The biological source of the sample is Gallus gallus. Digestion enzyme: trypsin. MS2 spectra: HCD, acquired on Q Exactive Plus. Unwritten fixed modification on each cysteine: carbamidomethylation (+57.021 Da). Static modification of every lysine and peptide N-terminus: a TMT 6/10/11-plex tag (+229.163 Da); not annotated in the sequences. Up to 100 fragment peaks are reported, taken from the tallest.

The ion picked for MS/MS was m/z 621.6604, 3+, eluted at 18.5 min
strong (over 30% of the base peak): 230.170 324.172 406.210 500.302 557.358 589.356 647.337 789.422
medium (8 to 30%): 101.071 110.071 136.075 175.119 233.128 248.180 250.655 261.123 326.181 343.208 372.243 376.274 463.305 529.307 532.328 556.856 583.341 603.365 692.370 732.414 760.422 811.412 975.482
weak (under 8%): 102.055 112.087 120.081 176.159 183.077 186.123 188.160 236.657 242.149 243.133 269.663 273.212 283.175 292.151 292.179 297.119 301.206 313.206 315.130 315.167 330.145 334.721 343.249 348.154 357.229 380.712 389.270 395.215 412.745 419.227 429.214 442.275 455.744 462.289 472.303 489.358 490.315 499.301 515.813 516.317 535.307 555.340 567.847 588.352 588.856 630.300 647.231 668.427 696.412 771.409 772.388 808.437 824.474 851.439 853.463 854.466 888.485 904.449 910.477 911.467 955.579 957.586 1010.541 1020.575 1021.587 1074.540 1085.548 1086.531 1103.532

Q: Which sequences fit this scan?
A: AAQM(ox)LQADPYSVPAR
Reliability: 0.99

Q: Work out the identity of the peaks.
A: 101.071 immonium Q | 112.087 immonium R-NH3 | 136.075 immonium Y | 175.119 y1 | 230.170 cleaved tag | 233.128 int(PY-CO) | 242.149 int(LQ) | 261.123 int(PY) | 273.212 a1 | 301.206 b1 | 315.130 int(QAD) | 326.181 y3-NH3 | 330.145 int(PYS-H2O) | 343.208 y3 | 348.154 int(PYS) | 372.243 b2 | 395.215 y7++ | 442.275 y4 | 472.303 a3 | 500.302 b3 | 529.307 y5 | 583.341 b4-CH4SO | 647.337 b4 | 692.370 y6 | 760.422 b5 | 771.409 y7-H2O | 789.422 y7 | 824.474 b6-CH4SO | 888.485 b6 | 904.449 y8 | 975.482 y9 | 1010.541 b8-CH4SO | 1074.540 b8